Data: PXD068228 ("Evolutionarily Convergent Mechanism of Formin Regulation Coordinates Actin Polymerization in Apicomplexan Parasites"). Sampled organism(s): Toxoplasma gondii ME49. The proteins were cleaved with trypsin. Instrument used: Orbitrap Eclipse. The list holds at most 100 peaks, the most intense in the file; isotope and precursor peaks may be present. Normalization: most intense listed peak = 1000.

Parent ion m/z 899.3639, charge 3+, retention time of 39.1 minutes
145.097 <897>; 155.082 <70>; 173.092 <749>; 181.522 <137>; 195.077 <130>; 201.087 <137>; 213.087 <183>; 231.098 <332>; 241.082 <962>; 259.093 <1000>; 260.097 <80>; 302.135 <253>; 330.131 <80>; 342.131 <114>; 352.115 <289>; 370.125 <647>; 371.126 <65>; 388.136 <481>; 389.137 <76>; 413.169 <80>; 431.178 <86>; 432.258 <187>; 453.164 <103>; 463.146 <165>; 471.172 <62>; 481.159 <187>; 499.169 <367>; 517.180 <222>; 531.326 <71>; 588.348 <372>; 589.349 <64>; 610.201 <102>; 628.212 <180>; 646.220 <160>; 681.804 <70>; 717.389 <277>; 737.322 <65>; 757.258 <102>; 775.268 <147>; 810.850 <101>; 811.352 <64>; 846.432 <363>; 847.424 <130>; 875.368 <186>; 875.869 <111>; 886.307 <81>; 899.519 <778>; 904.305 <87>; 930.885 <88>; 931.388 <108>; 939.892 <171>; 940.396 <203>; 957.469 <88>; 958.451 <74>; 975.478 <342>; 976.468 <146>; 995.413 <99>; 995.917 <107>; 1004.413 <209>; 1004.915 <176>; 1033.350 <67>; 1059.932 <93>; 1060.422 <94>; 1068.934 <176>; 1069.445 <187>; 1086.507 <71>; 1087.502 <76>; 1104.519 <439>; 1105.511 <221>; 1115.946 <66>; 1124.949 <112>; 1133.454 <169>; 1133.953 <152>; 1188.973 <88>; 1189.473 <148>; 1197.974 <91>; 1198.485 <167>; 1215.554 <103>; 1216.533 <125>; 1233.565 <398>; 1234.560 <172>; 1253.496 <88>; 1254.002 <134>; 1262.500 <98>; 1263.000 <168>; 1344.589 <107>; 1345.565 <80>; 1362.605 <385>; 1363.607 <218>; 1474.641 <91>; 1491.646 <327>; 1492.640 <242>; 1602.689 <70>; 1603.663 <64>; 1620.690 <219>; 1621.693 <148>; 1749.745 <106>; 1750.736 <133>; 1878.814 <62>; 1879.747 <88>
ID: TAEEEEEEEEEEEEEEEGVREK [firm, 99%]
Modified residues: none | Monoisotopic mass: 2695.0628 Da | Precursor error: +2.6 ppm | Intensity explained: 77% | Bond coverage: 18 of 21 | From protein: PSP protein (TGME49_314740, S8G2M6) | Protein's organism: Toxoplasma gondii | Observed mass: 2695.070 Da
Matched peaks:
145.097 → a2+
155.082 → b2-H2O+
173.092 → b2+
201.087 → int AE
231.098 → int EE-CO
241.082 → int EE-H2O
259.093 → int EE
260.097 → int EE isotope
302.135 → b3+
330.131 → int AEE
370.125 → int EEE-H2O
371.126 → int EEE-H2O isotope
388.136 → int EEE
389.137 → int EEE isotope
413.169 → b4-H2O+
431.178 → b4+
432.258 → y3+
517.180 → int EEEE
531.326 → y4+
588.348 → y5+
589.349 → y5+ isotope
681.804 → y11++
717.389 → y6+
737.322 → y12-H2O++
810.850 → y13++
811.352 → y13++ isotope
846.432 → y7+
875.368 → y14++
875.869 → y14++ isotope
930.885 → y15-H2O++
931.388 → y15-H2O++ isotope
939.892 → y15++
940.396 → y15++ isotope
957.469 → y8-H2O+
958.451 → y8-NH3+
975.478 → y8+
995.413 → y16-H2O++
995.917 → y16-H2O++ isotope
1004.413 → y16++
1004.915 → y16++ isotope
1059.932 → y17-H2O++
1068.934 → y17++
1069.445 → y17++ isotope
1086.507 → y9-H2O+
1087.502 → y9-NH3+
1104.519 → y9+
1124.949 → y18-NH3++
1133.454 → y18++
1133.953 → y18++ isotope
1188.973 → y19-H2O++
1189.473 → y19-NH3++
1197.974 → y19++
1198.485 → y19++ isotope
1215.554 → y10-H2O+
1216.533 → y10-NH3+
1233.565 → y10+
1234.560 → y10+ isotope
1253.496 → y20-H2O++
1254.002 → y20-H2O++ isotope
1262.500 → y20++
1263.000 → y20++ isotope
1344.589 → y11-H2O+
1362.605 → y11+
1363.607 → y11+ isotope
1491.646 → y12+
1492.640 → y12+ isotope
1602.689 → y13-H2O+
1603.663 → y13-NH3+
1620.690 → y13+
1621.693 → y13+ isotope
1749.745 → y14+
1750.736 → y14+ isotope